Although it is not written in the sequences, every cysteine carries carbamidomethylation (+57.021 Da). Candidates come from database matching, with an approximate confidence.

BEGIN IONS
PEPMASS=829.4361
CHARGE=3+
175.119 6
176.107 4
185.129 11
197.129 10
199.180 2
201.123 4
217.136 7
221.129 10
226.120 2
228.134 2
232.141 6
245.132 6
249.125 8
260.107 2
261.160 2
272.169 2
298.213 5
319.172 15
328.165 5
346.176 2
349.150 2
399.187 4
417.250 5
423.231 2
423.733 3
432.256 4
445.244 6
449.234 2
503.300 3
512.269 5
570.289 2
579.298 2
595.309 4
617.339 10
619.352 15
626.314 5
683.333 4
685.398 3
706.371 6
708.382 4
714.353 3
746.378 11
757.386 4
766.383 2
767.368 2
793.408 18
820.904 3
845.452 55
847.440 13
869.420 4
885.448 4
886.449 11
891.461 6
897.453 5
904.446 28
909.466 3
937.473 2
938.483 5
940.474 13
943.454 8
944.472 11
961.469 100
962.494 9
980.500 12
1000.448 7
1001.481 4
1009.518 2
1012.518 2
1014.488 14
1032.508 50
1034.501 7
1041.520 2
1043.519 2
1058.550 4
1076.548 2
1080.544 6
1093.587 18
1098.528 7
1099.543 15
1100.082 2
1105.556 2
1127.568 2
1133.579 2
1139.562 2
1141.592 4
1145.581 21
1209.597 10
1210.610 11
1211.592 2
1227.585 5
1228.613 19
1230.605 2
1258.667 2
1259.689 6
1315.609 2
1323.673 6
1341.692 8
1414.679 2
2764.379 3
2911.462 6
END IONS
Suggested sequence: FTPVPDSVINSALLAGGTENALSGR (confidence 0.99)
PTMs: none
Elemental formula: C108H176N30O37
Calculated mass: 2485.2813 Da
Mass error: +2.1 ppm
Intensity explained: 54%
Cleavages seen: 15 of 24
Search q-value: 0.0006
Protein match: Pre-mRNA-processing factor 6 (NEMVEDRAFT_v1g130381, A7SSX5)
Precursor neutral mass: 2485.286 Da
Peak identities:
175.119  y1
185.129  internal AL
197.129  internal PV
201.123  internal LS
221.129  a2
228.134  internal IN
232.141  y2
249.125  b2
298.213  internal ALL
319.172  y3
328.165  b3-18
346.176  b3
399.187  internal VPDS
417.250  a4
432.256  y4
445.244  b4
503.300  y5
512.269  internal PDSVI
595.309  internal PVPDSV
617.339  y6
626.314  internal PDSVIN
746.378  y7
757.386  y16-17^2+
886.449  y9-18
904.446  y9
943.454  y10-18
961.469  y10
1012.518  y21-18^2+
1014.488  y11-18
1032.508  y11
1127.568  y12-18
1139.562  b11-18
1145.581  y12
1210.610  b12-18
1211.592  b12-17
1228.613  b12
1258.667  y13
1341.692  b13

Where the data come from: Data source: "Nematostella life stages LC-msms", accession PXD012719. Species sampled: Nematostella vectensis. The protease here was trypsin. Source instrument: Q Exactive. Peaks come from MaxQuant's processed lists, in which most multiply charged fragments are given as 1+.